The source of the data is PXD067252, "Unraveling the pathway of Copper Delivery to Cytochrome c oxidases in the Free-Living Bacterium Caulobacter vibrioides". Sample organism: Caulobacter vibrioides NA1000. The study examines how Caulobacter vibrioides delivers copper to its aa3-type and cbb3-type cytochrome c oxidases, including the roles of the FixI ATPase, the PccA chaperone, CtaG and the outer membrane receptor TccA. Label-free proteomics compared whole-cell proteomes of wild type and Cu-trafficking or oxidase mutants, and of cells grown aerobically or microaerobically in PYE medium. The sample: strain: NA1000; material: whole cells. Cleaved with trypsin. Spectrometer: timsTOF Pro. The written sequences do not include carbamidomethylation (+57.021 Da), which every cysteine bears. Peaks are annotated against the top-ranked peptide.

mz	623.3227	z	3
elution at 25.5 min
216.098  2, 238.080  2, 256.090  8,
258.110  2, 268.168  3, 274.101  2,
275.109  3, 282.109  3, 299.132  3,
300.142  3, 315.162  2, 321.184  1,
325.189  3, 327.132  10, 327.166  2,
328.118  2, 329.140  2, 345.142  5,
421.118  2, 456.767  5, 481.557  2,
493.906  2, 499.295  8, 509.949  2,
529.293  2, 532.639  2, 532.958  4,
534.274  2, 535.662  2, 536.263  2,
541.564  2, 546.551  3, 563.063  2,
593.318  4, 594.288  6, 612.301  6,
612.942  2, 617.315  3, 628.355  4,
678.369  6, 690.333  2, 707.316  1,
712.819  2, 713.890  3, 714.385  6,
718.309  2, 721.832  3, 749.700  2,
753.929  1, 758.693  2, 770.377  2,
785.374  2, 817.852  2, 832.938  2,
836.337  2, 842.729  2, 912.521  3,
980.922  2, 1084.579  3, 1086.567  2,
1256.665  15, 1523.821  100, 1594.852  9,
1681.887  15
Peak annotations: [(499.295, "y4"), (912.521, "y8"), (456.767, "y8^2"), (1084.579, "y10"), (593.318, "y11^2"), (1256.665, "y12"), (678.369, "y13^2"), (713.890, "y14^2"), (1523.821, "y15"), (1594.852, "y16"), (1681.887, "y17"), (274.101, "b3"), (345.142, "b4"), (612.301, "b7"), (534.274, "y10-NH3^2"), (832.938, "y17-NH3^2"), (256.090, "b3-H2O"), (327.132, "b4-H2O"), (594.288, "b7-H2O"), (617.315, "parent-H2O^3"), (268.168, "int(PAV)"), (325.189, "int(PLN)"), (327.166, "int(SAPA)"), (714.385, "y14^2 iso1")]
Possible sequences:
  GESAPAVATGDGVKEPLNR (high, 99%)
Mods: none | Formula: C78H130N24O29 | Calculated monoisotopic mass: 1866.9436 Da | Cleavages seen: 10 of 18 | Taxon: Caulobacter vibrioides | Neutral mass: 1866.946 Da